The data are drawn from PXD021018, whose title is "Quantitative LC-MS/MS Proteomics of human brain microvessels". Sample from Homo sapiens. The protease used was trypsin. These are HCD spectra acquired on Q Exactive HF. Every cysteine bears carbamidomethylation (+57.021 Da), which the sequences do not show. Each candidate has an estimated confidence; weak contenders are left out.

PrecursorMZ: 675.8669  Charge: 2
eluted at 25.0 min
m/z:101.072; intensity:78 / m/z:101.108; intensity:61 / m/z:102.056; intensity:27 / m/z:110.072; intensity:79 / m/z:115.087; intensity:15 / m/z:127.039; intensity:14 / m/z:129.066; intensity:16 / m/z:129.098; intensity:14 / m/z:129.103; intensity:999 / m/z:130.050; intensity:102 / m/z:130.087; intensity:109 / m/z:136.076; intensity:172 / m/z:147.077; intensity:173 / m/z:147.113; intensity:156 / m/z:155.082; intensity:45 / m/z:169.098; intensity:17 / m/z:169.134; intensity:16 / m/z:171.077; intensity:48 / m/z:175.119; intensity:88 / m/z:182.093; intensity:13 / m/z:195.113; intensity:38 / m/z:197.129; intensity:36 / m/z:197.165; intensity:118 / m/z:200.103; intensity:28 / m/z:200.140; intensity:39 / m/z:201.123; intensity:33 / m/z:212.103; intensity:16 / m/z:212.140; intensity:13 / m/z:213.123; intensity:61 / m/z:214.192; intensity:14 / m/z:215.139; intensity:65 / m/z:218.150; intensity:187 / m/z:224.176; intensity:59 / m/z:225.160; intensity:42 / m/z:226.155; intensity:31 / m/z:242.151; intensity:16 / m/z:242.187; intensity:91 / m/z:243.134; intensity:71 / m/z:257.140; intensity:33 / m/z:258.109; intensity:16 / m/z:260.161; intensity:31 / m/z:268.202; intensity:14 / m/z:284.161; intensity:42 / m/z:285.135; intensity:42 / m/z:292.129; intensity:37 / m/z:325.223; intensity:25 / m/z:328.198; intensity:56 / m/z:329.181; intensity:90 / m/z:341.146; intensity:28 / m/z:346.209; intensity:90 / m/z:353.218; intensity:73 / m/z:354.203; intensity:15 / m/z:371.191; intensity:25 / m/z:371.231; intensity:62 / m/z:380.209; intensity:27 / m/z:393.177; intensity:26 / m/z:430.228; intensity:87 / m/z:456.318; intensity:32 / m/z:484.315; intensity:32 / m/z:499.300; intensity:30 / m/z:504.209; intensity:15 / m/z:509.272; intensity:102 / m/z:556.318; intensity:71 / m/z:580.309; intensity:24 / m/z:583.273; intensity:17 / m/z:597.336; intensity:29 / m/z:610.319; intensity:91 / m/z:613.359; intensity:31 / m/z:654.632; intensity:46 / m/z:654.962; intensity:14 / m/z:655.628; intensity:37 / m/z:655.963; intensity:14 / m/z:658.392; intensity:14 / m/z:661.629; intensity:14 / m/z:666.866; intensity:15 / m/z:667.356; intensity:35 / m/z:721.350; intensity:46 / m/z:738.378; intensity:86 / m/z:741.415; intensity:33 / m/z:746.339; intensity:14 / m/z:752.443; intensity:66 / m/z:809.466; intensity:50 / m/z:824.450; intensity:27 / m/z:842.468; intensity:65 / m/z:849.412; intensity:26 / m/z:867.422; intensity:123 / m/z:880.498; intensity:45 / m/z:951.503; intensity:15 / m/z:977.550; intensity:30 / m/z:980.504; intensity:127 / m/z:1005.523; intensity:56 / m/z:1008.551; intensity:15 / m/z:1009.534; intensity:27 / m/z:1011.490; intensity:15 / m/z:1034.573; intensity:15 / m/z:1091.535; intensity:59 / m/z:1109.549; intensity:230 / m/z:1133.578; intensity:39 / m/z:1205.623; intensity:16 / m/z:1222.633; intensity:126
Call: KIELEYASLER
How sure: 55%
Alternative assignments: KIEELYASLER (20%)
Neutral mass: 1349.719 Da
Assigned peaks (best match):
1109.549: y9
136.076: immonium Y
980.504: y8
1222.633: y10
867.422: y7
242.187: b2
175.119: y1
738.378: y6
353.218: b3-H2O
371.231: b3
101.108: a1
1091.535: y9-H2O
224.176: b2-H2O
721.350: y6-NH3
225.160: b2-NH3
667.356: parent-NH3²⁺
484.315: b4
456.318: a4
613.359: b5
102.056: immonium E
849.412: y7-H2O
666.866: parent-H2O²⁺
354.203: b3-NH3
214.192: a2